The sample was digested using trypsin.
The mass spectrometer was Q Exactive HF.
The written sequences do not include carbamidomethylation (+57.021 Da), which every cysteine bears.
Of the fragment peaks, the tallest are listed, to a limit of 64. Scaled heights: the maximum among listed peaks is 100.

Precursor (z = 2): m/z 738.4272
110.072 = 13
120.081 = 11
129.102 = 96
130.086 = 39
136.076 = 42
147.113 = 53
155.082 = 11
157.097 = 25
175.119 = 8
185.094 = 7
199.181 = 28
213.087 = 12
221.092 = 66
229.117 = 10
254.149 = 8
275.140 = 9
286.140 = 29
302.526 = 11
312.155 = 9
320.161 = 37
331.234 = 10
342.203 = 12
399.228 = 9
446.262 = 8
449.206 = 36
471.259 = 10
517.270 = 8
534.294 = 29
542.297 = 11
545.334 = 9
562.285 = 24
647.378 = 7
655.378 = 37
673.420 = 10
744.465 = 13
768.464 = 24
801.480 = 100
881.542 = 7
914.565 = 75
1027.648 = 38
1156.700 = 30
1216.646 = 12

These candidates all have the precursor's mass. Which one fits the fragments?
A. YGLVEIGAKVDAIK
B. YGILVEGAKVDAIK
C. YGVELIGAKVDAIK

Best fit: C

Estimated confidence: almost certain, 99%
Marked peaks:
y_1 +K 147.113
y_3 +AI 331.234
y_4 +D 446.262
y_5 +V 545.334
y_6 +K 673.420
y_7 +A 744.465
y_8 +G 801.480
y_9 +I 914.565
y_10 +L 1027.648
y_11 +E 1156.700
b_2 +YG 221.092
b_3 +V 320.161
b_4 +E 449.206
b_5 +L 562.285
b_12 1216.646
y_1-18 129.102
y_1-17 130.086
a_5 534.294
internal-GV 157.097
internal-VE 229.117
internal-GVE 286.140
internal-VEL 342.203
imm Y 136.076